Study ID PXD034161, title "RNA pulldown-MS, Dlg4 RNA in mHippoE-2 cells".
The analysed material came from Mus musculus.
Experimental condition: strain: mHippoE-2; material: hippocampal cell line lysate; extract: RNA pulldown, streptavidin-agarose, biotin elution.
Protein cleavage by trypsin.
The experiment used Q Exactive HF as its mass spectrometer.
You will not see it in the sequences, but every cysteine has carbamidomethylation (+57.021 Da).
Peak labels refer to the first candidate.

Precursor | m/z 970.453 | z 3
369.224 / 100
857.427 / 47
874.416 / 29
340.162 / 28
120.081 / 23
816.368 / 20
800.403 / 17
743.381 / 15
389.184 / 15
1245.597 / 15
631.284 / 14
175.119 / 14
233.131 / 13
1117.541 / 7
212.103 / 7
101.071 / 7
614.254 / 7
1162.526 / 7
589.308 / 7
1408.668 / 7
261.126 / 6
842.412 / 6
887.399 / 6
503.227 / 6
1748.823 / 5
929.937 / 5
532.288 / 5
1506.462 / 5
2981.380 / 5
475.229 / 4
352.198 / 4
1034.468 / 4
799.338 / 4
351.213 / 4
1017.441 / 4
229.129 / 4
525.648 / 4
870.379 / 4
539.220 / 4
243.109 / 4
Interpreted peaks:
101.071  imm Q
120.081  imm F
175.119  y1+
212.103  PN internal
233.131  a2+
243.109  QN internal
261.126  b2+
340.162  QPN internal
351.213  y3-H2O+
352.198  y3-NH3+
369.224  y3+
389.184  b3+
475.229  a4+
503.227  b4+
532.288  y4+
589.308  y5+
614.254  b5-NH3+
631.284  b5+
743.381  y7+
799.338  b7-NH3+
800.403  y8+
816.368  b7+
842.412  y16-CH4SO++
857.427  y9+
870.379  b8-NH3+
874.416  y16++
887.399  b8+
929.937  y17-NH3++
1017.441  b9-NH3+
1034.468  b9+
1117.541  y11+
1162.526  b10+
1245.597  y12+
1408.668  y13+
Best candidate: M[Oxidation]IQNQNAAFQPNQYQM[Oxidation]LGGPGGYPPR - confident, 99%
Monoisotopic mass: 2908.3385 Da
Explained intensity: 95%
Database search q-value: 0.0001
From protein: 5'-3' exoribonuclease 2 (Xrn2, Q9DBR1)
Taxon: Mus musculus
Measured neutral mass: 2908.337 Da